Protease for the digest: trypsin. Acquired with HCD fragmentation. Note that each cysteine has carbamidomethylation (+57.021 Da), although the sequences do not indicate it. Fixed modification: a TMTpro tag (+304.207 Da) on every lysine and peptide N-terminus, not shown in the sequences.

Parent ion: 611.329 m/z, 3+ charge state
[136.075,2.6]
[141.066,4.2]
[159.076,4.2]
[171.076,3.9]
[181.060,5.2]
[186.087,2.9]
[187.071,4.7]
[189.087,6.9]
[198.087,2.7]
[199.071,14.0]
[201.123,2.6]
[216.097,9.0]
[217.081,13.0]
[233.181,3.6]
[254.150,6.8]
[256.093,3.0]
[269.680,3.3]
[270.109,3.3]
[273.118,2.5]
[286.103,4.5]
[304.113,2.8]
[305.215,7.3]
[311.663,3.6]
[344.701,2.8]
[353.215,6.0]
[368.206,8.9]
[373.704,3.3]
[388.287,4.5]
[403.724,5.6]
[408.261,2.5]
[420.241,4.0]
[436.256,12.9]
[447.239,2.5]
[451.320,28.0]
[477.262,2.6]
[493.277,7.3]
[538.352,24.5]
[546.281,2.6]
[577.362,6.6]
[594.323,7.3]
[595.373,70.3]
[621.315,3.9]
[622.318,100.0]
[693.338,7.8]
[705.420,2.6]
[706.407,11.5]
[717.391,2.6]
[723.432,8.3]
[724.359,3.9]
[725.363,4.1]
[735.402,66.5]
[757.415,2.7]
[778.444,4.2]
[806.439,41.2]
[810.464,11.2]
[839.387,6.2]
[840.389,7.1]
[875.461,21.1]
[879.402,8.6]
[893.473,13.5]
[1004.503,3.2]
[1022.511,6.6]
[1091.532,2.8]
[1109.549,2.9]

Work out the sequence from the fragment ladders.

Precursor record: m/z 611.329 | charge 3+ | neutral mass 1830.965 Da.

Take water plus a proton (19.018) as the start and read the y series from the C-terminus:
y1 451.320: +432.302 = K(+304.21)
y2 538.352: +87.032 = S
y3 595.373: +57.021 = G
y4 723.432: +128.059 = Q
y5 810.464: +87.032 = S
What is left from the last y ion to MH+: 1021.51 = unidentified residues

b ions, from the N-terminus, starting at a proton (1.007):
b1 436.256: +435.249 = M with the terminal +304.21
b2 493.277: +57.021 = G
b3 622.318: +129.041 = E
b4 735.402: +113.084 = L/I
b5 806.439: +71.037 = A
b6 893.473: +87.034 = S
b7 1022.511: +129.038 = E
b8 1109.549: +87.038 = S

The peptide assignment is MGELASESQGSK, for which the calculated mass is 1830.964 Da. Note that the steps do not separate L from I.

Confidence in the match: 0.99
Interpreted peaks:
mz,ion
622.318,b3
595.373,y3
735.402,b4
806.439,b5
451.320,y1
538.352,y2
875.461,b6-H2O
199.071,internal-SE-H2O
893.473,b6
217.081,internal-SE
436.256,b1
706.407,y4-NH3
810.464,y5
216.097,internal-SQ
723.432,y4
594.323,a3
493.277,b2
305.215,intact tag
189.087,internal-SE-CO
577.362,y3-H2O
1022.511,b7
353.215,y4-H2O²⁺
187.071,internal-GE
286.103,internal-SES-H2O
141.066,internal-AS-H2O
778.444,a5
159.076,internal-AS
269.680,y2²⁺
1004.503,b7-H2O
1109.549,b8
186.087,internal-QG
304.113,internal-SES
1091.532,b8-H2O
198.087,internal-SQ-H2O
717.391,b4-H2O
705.420,y4-H2O
408.261,a1
447.239,y10³⁺
273.118,internal-SQG